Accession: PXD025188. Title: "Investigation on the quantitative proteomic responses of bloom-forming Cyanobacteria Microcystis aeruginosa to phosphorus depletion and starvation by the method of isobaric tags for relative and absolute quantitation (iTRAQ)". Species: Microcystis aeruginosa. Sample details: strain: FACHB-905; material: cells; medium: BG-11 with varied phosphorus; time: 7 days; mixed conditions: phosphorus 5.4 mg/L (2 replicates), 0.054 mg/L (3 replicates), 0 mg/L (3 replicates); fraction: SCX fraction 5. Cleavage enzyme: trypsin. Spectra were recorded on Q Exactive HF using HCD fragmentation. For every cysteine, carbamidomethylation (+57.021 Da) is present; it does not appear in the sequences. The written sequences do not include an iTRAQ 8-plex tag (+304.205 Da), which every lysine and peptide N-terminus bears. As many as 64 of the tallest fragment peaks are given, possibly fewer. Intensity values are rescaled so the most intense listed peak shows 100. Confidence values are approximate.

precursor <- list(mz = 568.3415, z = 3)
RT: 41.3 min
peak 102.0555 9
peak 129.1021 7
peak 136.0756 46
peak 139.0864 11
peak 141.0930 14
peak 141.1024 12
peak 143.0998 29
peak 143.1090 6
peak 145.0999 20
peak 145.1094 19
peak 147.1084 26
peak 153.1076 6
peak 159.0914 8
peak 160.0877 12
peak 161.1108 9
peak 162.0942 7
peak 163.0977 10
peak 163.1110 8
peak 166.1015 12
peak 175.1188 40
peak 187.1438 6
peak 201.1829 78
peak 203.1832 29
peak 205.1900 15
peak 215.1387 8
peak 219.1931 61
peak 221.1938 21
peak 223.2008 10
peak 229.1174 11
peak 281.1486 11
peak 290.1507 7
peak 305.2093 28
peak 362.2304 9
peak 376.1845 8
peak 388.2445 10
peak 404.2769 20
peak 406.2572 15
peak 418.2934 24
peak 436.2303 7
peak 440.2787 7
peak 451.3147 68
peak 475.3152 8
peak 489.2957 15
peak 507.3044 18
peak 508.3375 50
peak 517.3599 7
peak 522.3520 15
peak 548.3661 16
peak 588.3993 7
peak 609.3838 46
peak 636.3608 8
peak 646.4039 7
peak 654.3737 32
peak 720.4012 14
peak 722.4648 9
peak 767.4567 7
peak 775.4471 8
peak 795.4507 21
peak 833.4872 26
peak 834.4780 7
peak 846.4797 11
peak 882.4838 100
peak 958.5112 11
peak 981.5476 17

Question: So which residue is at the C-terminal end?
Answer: Lysine (K).

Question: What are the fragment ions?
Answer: 451.3147 y1+ +K, 508.3375 y2+ +G, 609.3838 y3+ +T, 722.4648 y4+ +I, 406.2572 b1+ +T, 507.3044 b2+ +T, 654.3737 b3+ +F, 767.4567 b4+ +L, 882.4838 b5+ +D, 981.5476 b6+ +V, 489.2957 b2-H2O+, 636.3608 b3-H2O+, 376.1845 internal FLD, 305.2093 intact tag

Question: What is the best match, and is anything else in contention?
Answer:
#1 TTFLDVITGK (high)

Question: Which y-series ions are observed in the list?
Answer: y1, y2, y3 and y4.

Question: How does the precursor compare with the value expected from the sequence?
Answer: The calculated m/z comes out at 568.3448, for an error of -5.9 ppm.

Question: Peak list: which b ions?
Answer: b1, b2, b3, b4, b5 and b6.

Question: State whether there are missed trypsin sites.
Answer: There are none.